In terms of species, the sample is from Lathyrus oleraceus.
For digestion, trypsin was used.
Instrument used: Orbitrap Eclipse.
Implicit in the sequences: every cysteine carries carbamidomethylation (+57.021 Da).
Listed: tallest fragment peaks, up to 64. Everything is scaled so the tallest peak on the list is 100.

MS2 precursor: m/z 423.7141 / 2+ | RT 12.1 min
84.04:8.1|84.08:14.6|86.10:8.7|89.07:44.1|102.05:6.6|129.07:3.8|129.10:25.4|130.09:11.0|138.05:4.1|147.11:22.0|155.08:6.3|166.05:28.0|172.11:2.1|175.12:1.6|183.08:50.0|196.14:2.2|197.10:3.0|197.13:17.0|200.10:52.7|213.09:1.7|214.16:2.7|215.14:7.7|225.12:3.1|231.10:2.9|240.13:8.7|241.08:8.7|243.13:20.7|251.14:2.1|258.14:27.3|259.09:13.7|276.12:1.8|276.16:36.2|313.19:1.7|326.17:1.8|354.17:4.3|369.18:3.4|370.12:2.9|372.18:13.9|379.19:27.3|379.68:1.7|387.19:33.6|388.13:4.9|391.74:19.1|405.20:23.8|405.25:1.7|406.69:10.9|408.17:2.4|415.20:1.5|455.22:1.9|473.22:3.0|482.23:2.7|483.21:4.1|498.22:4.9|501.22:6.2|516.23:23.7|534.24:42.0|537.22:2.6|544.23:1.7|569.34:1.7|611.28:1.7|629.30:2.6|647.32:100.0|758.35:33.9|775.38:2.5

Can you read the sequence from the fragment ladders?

Precursor neutral mass is 845.414 Da (m/z 423.7141, charge state 2+).

y series from the C-terminal end, starting value H2O + H+ (19.018):
y1 147.11: +128.09 = K
y2 276.16: +129.05 = E
y3 405.20: +129.04 = E
y4 534.24: +129.04 = E
y5 647.32: +113.08 = L/I
y6 775.38: +128.06 = Q
Delta (MH+ - last y): 71.04 = A

b ions read from the N-terminal end; the starting point is a proton (1.007):
b2 200.10: +199.09 = a gap that could be A + Q
b3 313.19: +113.09 = L/I

Spectrum assigned to AQIEEEK (calc. 845.413 Da). These steps cannot tell L from I.

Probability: 99%
Fragment annotation:
84.04,E-H2O immonium
84.08,K-NH3 immonium
86.10,L/I immonium
102.05,E immonium
129.10,y1-H2O
130.09,y1-NH3
147.11,y1
172.11,a2
183.08,b2-NH3
200.10,b2
215.14,internal IE-CO
225.12,internal IE-H2O
231.10,internal EE-CO
241.08,internal EE-H2O
243.13,internal IE
258.14,y2-H2O
259.09,internal EE
276.16,y2
313.19,b3
354.17,internal IEE-H2O
370.12,internal EEE-H2O
372.18,internal IEE
379.19,y6-H2O(2+)
379.68,y6-NH3(2+)
387.19,y3-H2O
388.13,internal EEE
405.20,y3
415.20,parent-NH3(2+)
501.22,internal IEEE
516.23,y4-H2O
534.24,y4
647.32,y5
758.35,y6-NH3
775.38,y6